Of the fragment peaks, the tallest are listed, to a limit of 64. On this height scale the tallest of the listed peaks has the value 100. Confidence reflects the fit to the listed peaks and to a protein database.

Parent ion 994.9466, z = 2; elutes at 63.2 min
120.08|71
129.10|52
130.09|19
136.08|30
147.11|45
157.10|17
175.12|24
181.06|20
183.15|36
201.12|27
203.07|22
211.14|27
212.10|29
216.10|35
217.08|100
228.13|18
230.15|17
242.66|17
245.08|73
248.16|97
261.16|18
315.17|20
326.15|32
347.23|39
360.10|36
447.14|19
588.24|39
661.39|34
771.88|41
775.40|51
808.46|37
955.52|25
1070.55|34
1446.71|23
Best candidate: DEDSPGGNFDFFSNLVTK
Probability correct: 99%
Not ruled out: none in contention
PTMs: none
Molecular formula: C88H125N21O32
Calculated mass: 1987.8800 Da
Error: -0.7 ppm
Species: Mus musculus
Observed mass: 1987.879 Da
Order not fixed by the main ion series: D1-E2, P5-F9, S13-L15
Fragment annotation:
147.11,y1+
248.16,y2+
347.23,y3+
661.39,y6+
808.46,y7+
955.52,y8+
1070.55,y9+
771.88,y14++
245.08,b2+
360.10,b3+
447.14,b4+
129.10,y1-H2O+
130.09,y1-NH3+
230.15,y2-H2O+
217.08,a2+
201.12,int VT
203.07,int DS
212.10,int PGG
228.13,int NL
315.17,int SNL
326.15,int PGGN
588.24,int PGGNFD
120.08,immonium F

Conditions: Biological source: Mus musculus. Recorded for this sample: material: kidney mitochondrial membranes; genotype: wild type; health: healthy; time: age 4-5 weeks. Digested with trypsin. Tandem mass spectra were obtained on Q Exactive HF by means of HCD fragmentation.